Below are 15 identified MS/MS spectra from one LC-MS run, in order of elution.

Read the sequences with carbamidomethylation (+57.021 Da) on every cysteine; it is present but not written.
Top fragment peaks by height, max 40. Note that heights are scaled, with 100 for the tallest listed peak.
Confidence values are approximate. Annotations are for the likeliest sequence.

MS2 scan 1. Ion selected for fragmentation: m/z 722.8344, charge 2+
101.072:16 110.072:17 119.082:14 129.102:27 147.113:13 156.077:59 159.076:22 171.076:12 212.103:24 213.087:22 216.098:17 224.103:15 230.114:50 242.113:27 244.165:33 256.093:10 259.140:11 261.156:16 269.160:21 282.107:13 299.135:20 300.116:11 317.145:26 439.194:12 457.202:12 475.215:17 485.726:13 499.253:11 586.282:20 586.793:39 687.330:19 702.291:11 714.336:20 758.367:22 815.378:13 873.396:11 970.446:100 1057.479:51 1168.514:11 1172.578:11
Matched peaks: 156.077 [y(1) +H], 269.160 [y(2) +L], 499.253 [y(4) +TE], 586.282 [y(5) +S], 687.330 [y(6) +T], 758.367 [y(7) +A], 873.396 [y(8) +D], 970.446 [y(9) +P], 485.726 [y(9)++], 1057.479 [y(10) +S], 159.076 [b(2) +AS], 475.215 [b(5) +TQS], 1168.514 [y(11)-NH3], 242.113 [b(3)-H2O], 457.202 [b(5)-H2O], 212.103 [internal TQ-H2O], 213.087 [internal PD], 216.098 [internal QS], 230.114 [internal TQ], 282.107 [internal SPD-H2O], 299.135 [internal STQ-H2O], 300.116 [internal SPD], 317.145 [internal STQ], 101.072 [immonium Q], 110.072 [immonium H]
Potential peptides:
1. ASTQSPDATSTELH [0.99]
Modified residues: none; Cleavages seen: 10 of 13; Neutral mass: 1443.654 Da; Order taken from the database: A1-S2, T3-Q4, T11-E12

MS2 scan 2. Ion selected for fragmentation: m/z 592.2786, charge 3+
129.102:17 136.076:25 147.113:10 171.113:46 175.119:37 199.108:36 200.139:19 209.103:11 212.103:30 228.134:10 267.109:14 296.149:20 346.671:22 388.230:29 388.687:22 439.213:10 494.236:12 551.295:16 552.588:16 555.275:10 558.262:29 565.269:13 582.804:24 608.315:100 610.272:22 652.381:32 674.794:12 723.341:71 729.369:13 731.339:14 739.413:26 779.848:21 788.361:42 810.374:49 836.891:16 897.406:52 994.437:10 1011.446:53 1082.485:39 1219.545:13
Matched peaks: 175.119 [y(1) +R], 388.230 [y(3) +NV], 551.295 [y(4) +Y], 608.315 [y(5) +G], 723.341 [y(6) +D], 810.374 [y(7) +S], 897.406 [y(8) +S], 1011.446 [y(9) +N], 1082.485 [y(10) +A], 1219.545 [y(11) +H], 610.272 [y(11)++], 674.794 [y(12)++ +E], 731.339 [y(13)++ +I], 788.361 [y(14)++ +N], 836.891 [y(15)++ +P], 558.262 [y(15)+++], 199.108 [b(2) +TP], 555.275 [b(5) +NIE], 346.671 [b(6)++ +H], 439.213 [b(8)++ +AN], 296.149 [y(5)-NH3++], 779.848 [y(14)-NH3++], 171.113 [a(2)], 200.139 [internal NI-CO], 209.103 [internal HA], 212.103 [internal PN], 228.134 [internal NI], 267.109 [internal EH], 494.236 [internal NIEH], 136.076 [immonium Y]
Potential peptides:
1. TPNIEHANSSDGYNVR with an M+1 precursor [0.99]
Modified residues: none; Cleavages seen: 14 of 15; Neutral mass: 1773.814 Da (M+1 peak); Order taken from the database: N14-V15

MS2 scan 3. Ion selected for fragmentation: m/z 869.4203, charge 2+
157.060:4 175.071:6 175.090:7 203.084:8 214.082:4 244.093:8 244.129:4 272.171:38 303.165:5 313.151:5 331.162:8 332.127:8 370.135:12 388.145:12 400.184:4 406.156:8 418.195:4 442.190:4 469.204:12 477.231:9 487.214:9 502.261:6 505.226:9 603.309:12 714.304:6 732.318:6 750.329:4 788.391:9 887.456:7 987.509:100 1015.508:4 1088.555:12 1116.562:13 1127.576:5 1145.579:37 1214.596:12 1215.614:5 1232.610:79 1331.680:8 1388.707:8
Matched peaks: 272.171 [y(2) +PR], 502.261 [y(4) +TE], 603.309 [y(5) +T], 987.509 [y(9)], 1088.555 [y(10) +T], 1145.579 [y(11) +G], 1232.610 [y(12) +S], 1331.680 [y(13) +V], 1388.707 [y(14) +G], 175.071 [b(2) +SS], 406.156 [b(5) +SSG], 505.226 [b(6) +V], 750.329 [b(9) +SGT], 1127.576 [y(11)-H2O], 1214.596 [y(12)-H2O], 157.060 [b(2)-H2O], 244.093 [b(3)-H2O], 388.145 [b(5)-H2O], 487.214 [b(6)-H2O], 732.318 [b(9)-H2O], 477.231 [a(6)], 244.129 [internal SGV], 331.162 [internal SSGV]
Potential peptides:
1. SSSSGVSGTPSSLTTEPR with an M+1 precursor [0.99]
Modified residues: none; Cleavages seen: 10 of 17; Neutral mass: 1736.826 Da (M+1 peak); Order taken from the database: P10-L13, T15-E16, P17-R18

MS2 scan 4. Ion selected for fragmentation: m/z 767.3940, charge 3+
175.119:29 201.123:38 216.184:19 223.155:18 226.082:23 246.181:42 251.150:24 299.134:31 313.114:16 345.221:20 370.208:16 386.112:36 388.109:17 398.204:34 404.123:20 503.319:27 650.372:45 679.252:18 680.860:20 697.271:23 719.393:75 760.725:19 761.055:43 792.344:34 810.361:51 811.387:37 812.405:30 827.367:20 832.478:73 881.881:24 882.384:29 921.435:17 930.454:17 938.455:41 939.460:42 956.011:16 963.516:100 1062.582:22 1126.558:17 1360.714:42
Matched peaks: 246.181 [y(2) +VK], 503.319 [y(5) +TGV], 719.393 [y(7) +SE], 832.478 [y(8) +I], 963.516 [y(9) +M], 1062.582 [y(10) +V], 1360.714 [y(13) +PSN], 680.860 [y(13)++], 697.271 [b(6)], 810.361 [b(7) +L], 938.455 [b(8) +K], 792.344 [b(7)-H2O], 201.123 [a(2)], 760.725 [parent-H2O+++], 761.055 [parent-NH3+++], 299.134 [internal PSN], 398.204 [internal PSNV], 939.460 [b(8) isotope]
Potential peptides:
1. EVCHGNLKPSNVMISETGVVK with an M+2 precursor [0.90]
Modified residues: only the fixed ones; Cleavages seen: 9 of 20; Neutral mass: 2299.160 Da (M+2 peak); Order taken from the database: E1-N6, P9-N11, S15-E16, T17-V19, V20-K21

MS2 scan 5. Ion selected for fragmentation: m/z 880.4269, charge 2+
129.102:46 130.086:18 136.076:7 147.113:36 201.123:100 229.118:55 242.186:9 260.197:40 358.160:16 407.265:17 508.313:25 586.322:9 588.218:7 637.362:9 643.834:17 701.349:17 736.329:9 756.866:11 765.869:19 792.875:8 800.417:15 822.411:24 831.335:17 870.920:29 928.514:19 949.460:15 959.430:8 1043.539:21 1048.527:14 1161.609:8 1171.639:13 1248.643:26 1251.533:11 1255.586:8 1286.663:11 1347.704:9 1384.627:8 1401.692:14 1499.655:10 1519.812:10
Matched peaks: 147.113 [y(1) +K], 260.197 [y(2) +L], 407.265 [y(3) +F], 508.313 [y(4) +T], 637.362 [y(5) +E], 800.417 [y(6) +Y], 928.514 [y(7) +K], 1043.539 [y(8) +D], 1171.639 [y(9) +K], 586.322 [y(9)++], 1286.663 [y(10) +D], 643.834 [y(10)++], 1401.692 [y(11) +D], 701.349 [y(11)++], 765.869 [y(12)++ +E], 822.411 [y(13)++ +L], 229.118 [b(2) +DL], 358.160 [b(3) +E], 588.218 [b(5) +DD], 831.335 [b(7) +KD], 959.430 [b(8) +K], 1251.533 [b(10) +YE], 1499.655 [b(12) +TF], 129.102 [y(1)-H2O], 130.086 [y(1)-NH3], 242.186 [y(2)-H2O], 756.866 [y(12)-H2O++], 201.123 [a(2)], 870.920 [parent-H2O++], 136.076 [immonium Y]
Potential peptides:
1. DLEDDKDKYETFLK with an M+1 precursor [0.99]
Modified residues: none; Cleavages seen: 13 of 13; Neutral mass: 1758.839 Da (M+1 peak); Order taken from the database: none

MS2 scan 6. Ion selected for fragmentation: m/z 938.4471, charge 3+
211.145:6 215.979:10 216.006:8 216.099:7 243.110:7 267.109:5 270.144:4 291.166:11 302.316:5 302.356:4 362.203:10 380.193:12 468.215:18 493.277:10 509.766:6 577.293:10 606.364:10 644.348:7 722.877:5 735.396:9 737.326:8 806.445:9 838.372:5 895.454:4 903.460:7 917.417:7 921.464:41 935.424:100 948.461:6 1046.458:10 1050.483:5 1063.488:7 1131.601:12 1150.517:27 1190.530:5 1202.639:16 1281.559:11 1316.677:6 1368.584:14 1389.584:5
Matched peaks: 291.166 [y(3) +GSK], 362.203 [y(4) +A], 577.293 [y(6) +SQ], 737.326 [y(7) +C], 838.372 [y(8) +T], 935.424 [y(9) +P], 468.215 [y(9)++], 1063.488 [y(10) +Q], 1150.517 [y(11) +S], 1281.559 [y(12) +M], 1368.584 [y(13) +S], 380.193 [b(3) +LEH], 493.277 [b(4) +L], 606.364 [b(5) +L], 735.396 [b(6) +E], 806.445 [b(7) +A], 921.464 [b(8) +D], 509.766 [b(9)++ +P], 1131.601 [b(10) +L], 1202.639 [b(11) +A], 1316.677 [b(12) +N], 722.877 [b(13)++ +Q], 917.417 [y(9)-H2O], 1046.458 [y(10)-NH3], 903.460 [b(8)-H2O], 211.145 [internal PL], 216.099 [internal QS], 243.110 [internal NQ], 267.109 [internal EH]
Potential peptides:
1. LEHLLEADPLANQSMSQPTCSQAGSK with an M+1 precursor [0.99]
Modified residues: only the fixed ones; Cleavages seen: 20 of 25; Neutral mass: 2812.319 Da (M+1 peak); Order taken from the database: L1-H3, S21-Q22, G24-K26

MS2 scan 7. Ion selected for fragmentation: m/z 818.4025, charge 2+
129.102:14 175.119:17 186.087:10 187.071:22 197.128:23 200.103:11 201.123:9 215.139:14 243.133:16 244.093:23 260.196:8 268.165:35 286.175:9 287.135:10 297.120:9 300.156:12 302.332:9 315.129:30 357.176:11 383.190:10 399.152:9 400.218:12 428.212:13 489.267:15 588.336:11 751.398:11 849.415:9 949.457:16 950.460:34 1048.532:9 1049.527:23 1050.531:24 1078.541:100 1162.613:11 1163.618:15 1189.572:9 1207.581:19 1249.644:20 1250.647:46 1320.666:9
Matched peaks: 260.196 [y(2) +LK], 489.267 [y(4) +ND], 588.336 [y(5) +V], 751.398 [y(6) +Y], 1078.541 [y(9) +PTE], 1207.581 [y(10) +E], 1320.666 [y(11) +L], 186.087 [b(3) +AGG], 315.129 [b(4) +E], 428.212 [b(5) +L], 129.102 [y(1)-H2O], 1189.572 [y(10)-H2O], 297.120 [b(4)-H2O], 287.135 [a(4)], 400.218 [a(5)], 244.093 [internal GGE], 300.156 [internal GEL], 357.176 [internal GGEL]
Potential peptides:
1. AGGELEPTEYVNDLK with an M+1 precursor [0.99]
Modified residues: none; Cleavages seen: 8 of 14; Neutral mass: 1634.790 Da (M+1 peak); Order taken from the database: A1-G3, P7-E9, N12-D13, L14-K15

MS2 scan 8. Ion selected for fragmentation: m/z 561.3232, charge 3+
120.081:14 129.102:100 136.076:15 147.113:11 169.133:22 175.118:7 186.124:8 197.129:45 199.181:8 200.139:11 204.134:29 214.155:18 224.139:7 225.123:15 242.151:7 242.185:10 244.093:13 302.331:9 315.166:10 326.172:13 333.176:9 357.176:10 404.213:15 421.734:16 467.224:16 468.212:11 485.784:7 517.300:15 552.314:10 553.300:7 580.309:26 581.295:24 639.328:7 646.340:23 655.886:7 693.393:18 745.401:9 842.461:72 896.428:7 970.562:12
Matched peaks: 147.113 [y(1) +K], 204.134 [y(2) +G], 333.176 [y(3) +E], 404.213 [y(4) +A], 517.300 [y(5) +L], 646.340 [y(6) +E], 842.461 [y(8) +PV], 421.734 [y(8)++], 970.562 [y(9) +K], 485.784 [y(9)++], 655.886 [y(12)++ +NIL], 242.151 [b(2) +QL], 129.102 [y(1)-H2O], 186.124 [y(2)-H2O], 315.166 [y(3)-H2O], 224.139 [b(2)-H2O], 225.123 [b(2)-NH3], 467.224 [b(4)-H2O], 468.212 [b(4)-NH3], 580.309 [b(5)-H2O], 581.295 [b(5)-NH3], 693.393 [b(6)-H2O], 214.155 [a(2)], 169.133 [internal PV-CO], 197.129 [internal PV], 242.185 [internal LK], 244.093 [internal EN], 326.172 [internal PVE], 357.176 [internal LEN]
Potential peptides:
1. QLENILKPVELAEGK with an M+1 precursor [0.99]
Modified residues: none; Cleavages seen: 10 of 14; Neutral mass: 1680.948 Da (M+1 peak); Order taken from the database: Q1-L2, N4-L6, P8-V9

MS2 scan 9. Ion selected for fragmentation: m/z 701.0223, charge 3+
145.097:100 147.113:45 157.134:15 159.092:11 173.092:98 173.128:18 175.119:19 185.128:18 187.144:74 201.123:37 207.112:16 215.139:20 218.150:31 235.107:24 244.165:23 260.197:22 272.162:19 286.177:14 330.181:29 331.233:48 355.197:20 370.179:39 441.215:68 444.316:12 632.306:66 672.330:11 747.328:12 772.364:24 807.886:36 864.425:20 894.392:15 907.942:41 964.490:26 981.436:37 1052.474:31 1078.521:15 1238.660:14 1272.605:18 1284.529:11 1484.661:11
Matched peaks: 147.113 [y(1) +K], 218.150 [y(2) +A], 331.233 [y(3) +L], 444.316 [y(4) +I], 1078.521 [y(9)], 1272.605 [y(11) +GH], 672.330 [y(12)++ +A], 772.364 [y(14)++ +AE], 807.886 [y(15)++ +A], 864.425 [y(16)++ +L], 907.942 [y(17)++ +S], 964.490 [y(18)++ +L], 173.092 [b(2) +TA], 286.177 [b(3) +L], 201.123 [y(2)-NH3], 355.197 [b(4)-H2O], 145.097 [a(2)], 157.134 [internal AL-CO], 185.128 [internal AL], 272.162 [internal ALS]
Potential peptides:
1. TALSLAAEAGHDECVMILAK with an M+1 precursor [0.99]
Modified residues: only the fixed ones; Cleavages seen: 12 of 19; From protein: Protein 21.1 (QR46_0232, A0A132P0C5); Position in protein: 100-119; Species: Giardia duodenalis; Neutral mass: 2100.045 Da (M+1 peak); Order taken from the database: T1-A2, A7-E8, G10-H11, D12-M16

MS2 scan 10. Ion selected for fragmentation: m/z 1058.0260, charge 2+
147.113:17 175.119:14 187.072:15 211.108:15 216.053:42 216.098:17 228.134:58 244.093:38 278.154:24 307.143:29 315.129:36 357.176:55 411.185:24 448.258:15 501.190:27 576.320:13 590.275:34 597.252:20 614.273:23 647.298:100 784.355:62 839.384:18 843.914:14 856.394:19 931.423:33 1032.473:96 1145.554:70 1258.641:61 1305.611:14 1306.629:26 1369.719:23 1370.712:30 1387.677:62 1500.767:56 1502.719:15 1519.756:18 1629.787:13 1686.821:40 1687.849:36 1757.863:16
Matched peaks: 147.113 [y(1) +K], 307.143 [y(2) +C], 590.275 [y(4) +PW], 647.298 [y(5) +G], 784.355 [y(6) +H], 931.423 [y(7) +F], 1032.473 [y(8) +T], 1145.554 [y(9) +I], 1258.641 [y(10) +L], 1387.677 [y(11) +E], 1500.767 [y(12) +L], 1686.821 [y(14) +GE], 843.914 [y(14)++], 1757.863 [y(15) +A], 228.134 [b(2) +IN], 357.176 [b(3) +E], 614.273 [b(6) +AGE], 856.394 [b(8) +LE], 211.108 [b(2)-NH3], 411.185 [b(4)-NH3], 597.252 [b(6)-NH3], 839.384 [b(8)-NH3], 187.072 [internal GE], 216.098 [internal NE-CO], 244.093 [internal NE], 315.129 [internal NEA], 501.190 [internal GPWC]
Potential peptides:
1. INEAGELELITFHGPWCK with an M+1 precursor [0.99]
Modified residues: only the fixed ones; Cleavages seen: 14 of 17; Neutral mass: 2114.037 Da (M+1 peak); Order taken from the database: I1-N2, G5-E6, P15-W16

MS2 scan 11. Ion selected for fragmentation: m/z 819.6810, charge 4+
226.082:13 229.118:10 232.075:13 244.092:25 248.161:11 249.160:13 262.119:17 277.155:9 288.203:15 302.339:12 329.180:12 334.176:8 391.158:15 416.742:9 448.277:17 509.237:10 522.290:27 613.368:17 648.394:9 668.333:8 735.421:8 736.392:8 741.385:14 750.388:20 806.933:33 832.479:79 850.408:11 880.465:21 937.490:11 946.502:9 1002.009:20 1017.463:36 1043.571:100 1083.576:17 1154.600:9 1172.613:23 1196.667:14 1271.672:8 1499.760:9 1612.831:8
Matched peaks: 248.161 [y(2) +TK], 448.277 [y(4) +TV], 648.394 [y(6) +TV], 735.421 [y(7) +S], 832.479 [y(8) +P], 416.742 [y(8)++], 946.502 [y(9) +N], 1043.571 [y(10) +P], 522.290 [y(10)++], 1172.613 [y(11) +E], 1271.672 [y(12) +V], 1499.760 [b(13)], 750.388 [b(13)++], 1612.831 [b(14) +L], 806.933 [b(14)++], 880.465 [b(15)++ +F], 937.490 [b(16)++ +N], 1002.009 [b(17)++ +E], 668.333 [b(17)+++], 1154.600 [y(11)-H2O], 741.385 [b(13)-H2O++], 226.082 [internal NE-H2O], 229.118 [internal DI], 244.092 [internal NE], 249.160 [internal YL-CO], 262.119 [internal FN], 277.155 [internal YL], 391.158 [internal FNE], 509.237 [internal HEIE]
Potential peptides:
1. LKDILASHEIESYLFNEVEPNPSTVTVTK with an M+2 precursor [0.90]
Modified residues: none; Cleavages seen: 13 of 28; Neutral mass: 3274.695 Da (M+2 peak); Order taken from the database: L1-Y13, T24-V25, T26-V27, T28-K29

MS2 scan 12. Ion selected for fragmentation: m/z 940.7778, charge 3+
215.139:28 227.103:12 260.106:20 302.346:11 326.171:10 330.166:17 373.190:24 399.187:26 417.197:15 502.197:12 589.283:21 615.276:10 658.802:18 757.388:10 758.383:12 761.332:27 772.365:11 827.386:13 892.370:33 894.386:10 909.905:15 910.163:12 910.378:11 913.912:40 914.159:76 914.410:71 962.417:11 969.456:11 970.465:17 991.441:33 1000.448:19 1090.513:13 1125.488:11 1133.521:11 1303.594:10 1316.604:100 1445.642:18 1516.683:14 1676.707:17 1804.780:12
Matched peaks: 589.283 [y(4)], 761.332 [y(6) +GD], 892.370 [y(7) +M], 991.441 [y(8) +V], 1090.513 [y(9) +V], 1316.604 [y(11) +PE], 658.802 [y(11)++], 1445.642 [y(12) +E], 1516.683 [y(13) +A], 1676.707 [y(14) +C], 1804.780 [y(15) +Q], 215.139 [b(2) +TI], 330.166 [b(3) +D], 417.197 [b(4) +S], 894.386 [y(15)-NH3++], 399.187 [b(4)-H2O], 227.103 [internal EP], 260.106 [internal CV], 326.171 [internal PEV], 373.190 [internal ICV]
Potential peptides:
1. TIDSICVIIQCAEPEVVMGDNHYR with an M+1 precursor [0.99]
Modified residues: only the fixed ones; Cleavages seen: 13 of 23; Neutral mass: 2819.312 Da (M+1 peak); Order taken from the database: T1-I2, I5-I9, P14-E15, G19-D20, N21-R24

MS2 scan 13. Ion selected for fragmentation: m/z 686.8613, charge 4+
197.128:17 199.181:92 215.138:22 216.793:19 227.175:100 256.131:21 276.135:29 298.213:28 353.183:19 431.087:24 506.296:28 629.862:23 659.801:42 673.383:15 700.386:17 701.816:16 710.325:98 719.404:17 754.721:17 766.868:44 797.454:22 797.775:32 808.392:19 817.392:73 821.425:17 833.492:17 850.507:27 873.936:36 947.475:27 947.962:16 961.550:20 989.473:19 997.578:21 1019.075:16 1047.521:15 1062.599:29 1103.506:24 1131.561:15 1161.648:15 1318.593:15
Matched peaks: 506.296 [y(5)], 989.473 [y(10)], 1103.506 [y(11) +N], 1318.593 [y(13) +SQ], 659.801 [y(13)++], 710.325 [y(14)++ +T], 766.868 [y(15)++ +L], 817.392 [y(16)++ +T], 873.936 [y(17)++ +L], 947.475 [y(18)++ +F], 1047.521 [y(20)++ +SL], 1131.561 [y(22)++ +PA], 754.721 [y(22)+++], 227.175 [b(2) +LL], 298.213 [b(3) +A], 850.507 [b(9)], 997.578 [b(10) +F], 701.816 [y(14)-NH3++], 808.392 [y(16)-H2O++], 719.404 [b(8)-H2O], 199.181 [a(2)], 197.128 [internal LT-H2O], 215.138 [internal LT], 256.131 [internal APS], 353.183 [internal APSP]
Potential peptides:
1. LLAPSPASLFLTLTSQNSSGHDGSSKK with an M+1 precursor [0.99]
Modified residues: none; Cleavages seen: 13 of 26; Neutral mass: 2743.416 Da (M+1 peak); Order taken from the database: P4-S5, P6-A7, S8-L9, S15-Q16, S18-D22, G23-K27

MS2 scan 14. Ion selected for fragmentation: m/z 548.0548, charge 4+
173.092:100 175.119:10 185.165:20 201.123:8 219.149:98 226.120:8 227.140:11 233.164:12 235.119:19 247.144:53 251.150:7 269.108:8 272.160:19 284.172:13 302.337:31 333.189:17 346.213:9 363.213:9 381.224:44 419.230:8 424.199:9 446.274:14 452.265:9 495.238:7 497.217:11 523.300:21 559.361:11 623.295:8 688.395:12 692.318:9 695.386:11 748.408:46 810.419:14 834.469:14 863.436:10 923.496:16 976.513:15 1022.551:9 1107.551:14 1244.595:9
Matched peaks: 284.172 [y(2) +HK], 381.224 [y(3) +P], 452.265 [y(4) +A], 523.300 [y(5) +A], 748.408 [y(7) +PQ], 863.436 [y(8) +D], 976.513 [y(9) +I], 1107.551 [y(10) +M], 173.092 [b(2) +TA], 272.160 [b(3) +V], 419.230 [b(4) +F], 363.213 [y(3)-H2O], 346.213 [internal VFV], 497.217 [internal HMID]
Potential peptides:
1. TAVFVLSLLHMIDPQAAPHK with an M+1 precursor [0.99]
Modified residues: none; Cleavages seen: 11 of 19; From protein: Superfamily II DNA and RNA helicase/ p47/ ATP-dependent (QR46_4623, A0A132NMU3); Position in protein: 316-335; Species: Giardia duodenalis; Neutral mass: 2188.190 Da (M+1 peak); Order taken from the database: T1-A2, V5-H10, P14-Q15, H19-K20

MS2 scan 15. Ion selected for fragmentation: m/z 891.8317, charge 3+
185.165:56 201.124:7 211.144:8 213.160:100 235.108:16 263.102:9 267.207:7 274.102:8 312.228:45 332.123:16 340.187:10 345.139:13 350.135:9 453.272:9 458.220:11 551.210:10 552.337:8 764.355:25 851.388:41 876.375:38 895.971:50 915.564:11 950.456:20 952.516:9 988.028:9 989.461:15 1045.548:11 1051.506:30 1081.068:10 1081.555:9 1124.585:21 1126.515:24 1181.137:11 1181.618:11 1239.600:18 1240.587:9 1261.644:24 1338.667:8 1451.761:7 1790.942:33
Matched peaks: 551.210 [y(4)], 876.375 [y(7) +PEV], 989.461 [y(8) +L], 1126.515 [y(9) +H], 1239.600 [y(10) +L], 1338.667 [y(11) +V], 1451.761 [y(12) +L], 1790.942 [y(15) +PLE], 895.971 [y(15)++], 952.516 [y(16)++ +L], 988.028 [y(17)++ +A], 1045.548 [y(18)++ +D], 1081.068 [y(19)++ +A], 1124.585 [y(20)++ +S], 1181.137 [y(21)++ +L], 213.160 [b(2) +LV], 312.228 [b(3) +V], 185.165 [a(2)], 201.124 [internal LS], 211.144 [internal LP], 274.102 [internal SAD], 340.187 [internal PLE], 345.139 [internal SADA], 453.272 [internal LPLE], 552.337 [internal PLELV]
Potential peptides:
1. LVVLSADALPLELVLHLPEVCEDK with an M+1 precursor [0.90]
Modified residues: only the fixed ones; Cleavages seen: 15 of 23; From protein: H/ACA ribonucleoprotein complex subunit 2 (QR46_1426, A0A132NWU7); Position in protein: 49-72; Species: Giardia duodenalis; Neutral mass: 2672.473 Da (M+1 peak); Order taken from the database: L1-V2, P10-E12, P18-V20, C21-K24

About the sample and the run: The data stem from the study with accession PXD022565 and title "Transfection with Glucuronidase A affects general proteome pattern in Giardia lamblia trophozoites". The sample comes from Giardia duodenalis assemblage B. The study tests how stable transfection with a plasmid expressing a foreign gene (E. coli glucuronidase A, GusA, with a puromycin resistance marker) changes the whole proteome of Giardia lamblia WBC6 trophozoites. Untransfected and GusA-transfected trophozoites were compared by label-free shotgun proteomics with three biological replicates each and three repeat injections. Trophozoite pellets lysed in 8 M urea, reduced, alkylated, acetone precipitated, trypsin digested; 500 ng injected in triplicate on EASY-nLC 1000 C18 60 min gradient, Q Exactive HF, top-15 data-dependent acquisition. The sample: strain: WBC6; material: trophozoites; genotype: wild type (untransfected); medium: modified TYI-S-33. Cleaved with trypsin. Instrument: Q Exactive HF (fragmentation by HCD).